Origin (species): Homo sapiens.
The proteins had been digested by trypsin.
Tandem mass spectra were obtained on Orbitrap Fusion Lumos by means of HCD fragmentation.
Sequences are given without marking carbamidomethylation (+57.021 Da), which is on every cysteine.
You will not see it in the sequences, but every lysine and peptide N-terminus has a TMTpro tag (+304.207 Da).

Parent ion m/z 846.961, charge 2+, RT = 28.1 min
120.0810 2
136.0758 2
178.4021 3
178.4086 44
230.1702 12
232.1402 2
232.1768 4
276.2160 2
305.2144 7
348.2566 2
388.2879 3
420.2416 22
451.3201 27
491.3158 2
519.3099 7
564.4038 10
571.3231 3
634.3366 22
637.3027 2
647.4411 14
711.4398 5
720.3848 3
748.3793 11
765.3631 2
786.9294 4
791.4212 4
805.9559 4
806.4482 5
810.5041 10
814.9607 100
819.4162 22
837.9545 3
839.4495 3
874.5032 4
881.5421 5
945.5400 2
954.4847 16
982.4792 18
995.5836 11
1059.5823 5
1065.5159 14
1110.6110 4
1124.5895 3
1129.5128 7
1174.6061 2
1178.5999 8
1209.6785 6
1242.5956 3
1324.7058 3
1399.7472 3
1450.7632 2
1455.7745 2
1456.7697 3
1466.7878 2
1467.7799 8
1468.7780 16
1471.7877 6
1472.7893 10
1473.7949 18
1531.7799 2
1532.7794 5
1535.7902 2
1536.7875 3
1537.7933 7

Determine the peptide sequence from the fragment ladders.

Precursor neutral mass is 1691.907 Da (m/z 846.961, charge state 2+).

The y ions, taken from the C-terminus, build up from water plus a proton (19.018):
y1 451.3201: +432.3023 = K(+304.21)
y2 564.4038: +113.0837 = L/I
y3 711.4398: +147.0360 = M(+15.99)
y4 874.5032: +163.0634 = Y
y5 945.5400: +71.0368 = A
y6 1059.5823: +114.0423 = N
y7 1174.6061: +115.0238 = D
Step from the final y ion to the whole peptide (MH+): 518.31 = a gap (could be D + V, after taking off the terminal +304.21, in either order)

b ladder from the N-terminus, baseline proton = 1.007:
b1 420.2416: +419.2343 = D with the terminal +304.21
b2 519.3099: +99.0683 = V
b3 634.3366: +115.0267 = D
b4 748.3793: +114.0427 = N
b5 819.4162: +71.0369 = A
b6 982.4792: +163.0630 = Y
b7 1129.5128: +147.0336 = M(+15.99)
b8 1242.5956: +113.0828 = L/I
Mass difference, last b ion to MH+ minus H2O: 432.31 = K(+304.21)

Match = DVDNAYM(+15.99)IK, mass (calc.) = 1691.905 Da. Telling L from I takes more than these masses.

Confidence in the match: 0.99
Peak identities: immonium Y at 136.08 | cleaved tag at 305.21 | b1 at 420.24 | y1 at 451.32 | a2 at 491.32 | b2 at 519.31 | y2 at 564.40 | b3 at 634.34 | y3-CH4SO at 647.44 | y3 at 711.44 | a4 at 720.38 | b4 at 748.38 | a5 at 791.42 | y4-CH4SO at 810.50 | p-CH4SO++ at 814.96 | b5 at 819.42 | p-H2O++ at 837.95 | y4 at 874.50 | y5-CH4SO at 881.54 | y5 at 945.54 | a6 at 954.48 | b6 at 982.48 | y6-CH4SO at 995.58 | y6 at 1059.58 | b7-CH4SO at 1065.52 | y7-CH4SO at 1110.61 | b7 at 1129.51 | y7 at 1174.61 | b8-CH4SO at 1178.60 | y8-CH4SO at 1209.68 | b8 at 1242.60